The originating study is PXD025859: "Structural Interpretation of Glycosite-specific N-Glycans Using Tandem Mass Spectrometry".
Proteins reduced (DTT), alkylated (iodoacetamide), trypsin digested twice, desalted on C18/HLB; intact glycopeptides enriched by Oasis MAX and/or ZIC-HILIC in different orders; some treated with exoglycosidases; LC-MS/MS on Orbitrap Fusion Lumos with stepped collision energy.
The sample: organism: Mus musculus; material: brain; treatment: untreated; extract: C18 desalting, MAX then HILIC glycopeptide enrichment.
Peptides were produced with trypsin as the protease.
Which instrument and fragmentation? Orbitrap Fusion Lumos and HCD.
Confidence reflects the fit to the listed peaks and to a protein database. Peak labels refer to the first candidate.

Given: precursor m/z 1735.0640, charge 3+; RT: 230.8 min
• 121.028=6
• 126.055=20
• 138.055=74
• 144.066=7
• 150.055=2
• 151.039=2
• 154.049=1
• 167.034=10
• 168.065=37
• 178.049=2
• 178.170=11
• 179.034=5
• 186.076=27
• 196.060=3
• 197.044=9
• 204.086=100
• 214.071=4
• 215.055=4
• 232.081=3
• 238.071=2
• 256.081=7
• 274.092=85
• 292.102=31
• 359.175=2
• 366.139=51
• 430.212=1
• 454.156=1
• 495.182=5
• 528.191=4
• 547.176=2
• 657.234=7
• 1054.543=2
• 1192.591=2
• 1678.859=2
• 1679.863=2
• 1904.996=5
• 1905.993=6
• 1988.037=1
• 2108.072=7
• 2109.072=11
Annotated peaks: nothing assigned
Match: no confident match
Observed mass: 5202.170 Da